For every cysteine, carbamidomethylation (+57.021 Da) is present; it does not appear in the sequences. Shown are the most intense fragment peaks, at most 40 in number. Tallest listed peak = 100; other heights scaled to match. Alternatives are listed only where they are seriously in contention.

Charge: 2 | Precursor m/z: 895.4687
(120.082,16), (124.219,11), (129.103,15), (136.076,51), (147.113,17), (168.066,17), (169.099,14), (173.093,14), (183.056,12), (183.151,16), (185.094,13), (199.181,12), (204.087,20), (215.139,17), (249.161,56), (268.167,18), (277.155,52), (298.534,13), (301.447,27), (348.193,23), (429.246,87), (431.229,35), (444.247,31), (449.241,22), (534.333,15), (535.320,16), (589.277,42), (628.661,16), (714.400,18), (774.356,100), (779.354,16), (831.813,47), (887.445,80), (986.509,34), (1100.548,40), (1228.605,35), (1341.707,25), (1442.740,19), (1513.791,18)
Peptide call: YIATLQNVIGQCPGQK (99%)
Modified residues: only the fixed ones
Formula: C78H128N22O24S
Calculated mass: 1788.9193 Da
Backbone bonds with an ion: 11 of 15
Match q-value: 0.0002
Residues the ladder does not order: Y1-I2, G10-Q11, P13-Q15
Annotated peaks: 129.103 = y1-H2O, 136.076 = Y immonium, 147.113 = y1, 173.093 = int. AT, 215.139 = int. TL, 249.161 = a2, 277.155 = b2, 348.193 = b3, 429.246 = y4, 431.229 = b4-H2O, 449.241 = b4, 589.277 = y5, 774.356 = y7, 887.445 = y8, 986.509 = y9, 1100.548 = y10, 1228.605 = y11, 1341.707 = y12, 1442.740 = y13, 1513.791 = y14

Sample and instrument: The material is from Danio rerio. Label-free proteomics of the zebrafish gastrointestinal tract to identify proteins underlying sexual dimorphism in digestion, absorption and drug metabolism. Protease for the digest: trypsin. MS2 spectra: HCD, acquired on Q Exactive HF.